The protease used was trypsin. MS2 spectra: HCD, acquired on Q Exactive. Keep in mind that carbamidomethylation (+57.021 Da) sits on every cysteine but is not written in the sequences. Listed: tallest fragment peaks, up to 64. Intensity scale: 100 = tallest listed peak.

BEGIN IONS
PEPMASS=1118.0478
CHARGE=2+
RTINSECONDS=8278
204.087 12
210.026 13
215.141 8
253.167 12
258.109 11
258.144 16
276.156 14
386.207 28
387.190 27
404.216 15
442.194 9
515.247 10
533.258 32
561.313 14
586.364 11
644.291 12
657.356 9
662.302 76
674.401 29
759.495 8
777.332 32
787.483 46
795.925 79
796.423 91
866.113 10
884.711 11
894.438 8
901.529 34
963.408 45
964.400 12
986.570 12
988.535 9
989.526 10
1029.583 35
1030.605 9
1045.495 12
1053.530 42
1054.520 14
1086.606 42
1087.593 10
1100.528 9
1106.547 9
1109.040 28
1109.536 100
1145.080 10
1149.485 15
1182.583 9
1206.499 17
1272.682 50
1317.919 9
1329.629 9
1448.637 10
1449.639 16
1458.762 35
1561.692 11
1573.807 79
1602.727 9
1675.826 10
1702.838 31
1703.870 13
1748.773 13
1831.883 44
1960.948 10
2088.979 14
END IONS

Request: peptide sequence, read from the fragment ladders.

The precursor m/z of 1118.0478 at charge 2+ translates to a neutral mass of 2234.081 Da.

y ladder as read from the C-terminus, with water plus a proton (19.018) as the base:
y2 276.156: +257.138 = maybe E + K, or R + T; order not shown
y3 404.216: +128.060 = Q
y4 533.258: +129.042 = E
y5 662.302: +129.044 = E
y6 777.332: +115.030 = D
y7 963.408: +186.076 = W
y8 1149.485: +186.077 = W
y9 1206.499: +57.014 = G
y 1561.692: +355.193 = a gap, not read here
End of the y ladder to MH+: 673.40 = a gap, not read here

The b series goes from the N-terminus, and its starting value is a proton (1.007):
b 561.313: +560.306 = a gap, not read here
b 674.401: +113.088 = L/I
b 787.483: +113.082 = L/I
b 901.529: +114.046 = N
b 1029.583: +128.054 = Q
b 1086.606: +57.023 = G
b 1272.682: +186.076 = W
b 1458.762: +186.080 = W
b 1573.807: +115.045 = D
b 1702.838: +129.031 = E
b 1831.883: +129.045 = E
b 2088.979: +257.096 = maybe C(+57.02) + P, or E + Q; order not shown
Last b ion to MH+ minus water: 128.10 = K

Between the cleavages of b 2088.979 and y 276.156, by the precursor mass: 129.04 = E

The steps fix [560.306 Da]LLNQGWWDEEQEK, where a mass stands for residues that they leave open. I and L are not distinguished.

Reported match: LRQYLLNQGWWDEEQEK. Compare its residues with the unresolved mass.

560.306: LRQY, 560.307 by calculation
Whole peptide: calculated 2234.076 Da, measured 2234.081.

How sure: very high, 99%
Marked peaks:
253.167 b2-17
258.109 internal EQ
258.144 y2-18
276.156 y2
386.207 y3-18
387.190 y3-17
404.216 y3
515.247 y4-18
533.258 y4
561.313 b4
644.291 y5-18
662.302 y5
674.401 b5
777.332 y6
787.483 b6
901.529 b7
963.408 y7
1029.583 b8
1086.606 b9
1109.040 parent-18(2+)
1109.536 parent-17(2+)
1149.485 y8
1206.499 y9
1272.682 b10
1458.762 b11
1561.692 y12
1573.807 b12
1702.838 b13
1831.883 b14
2088.979 b16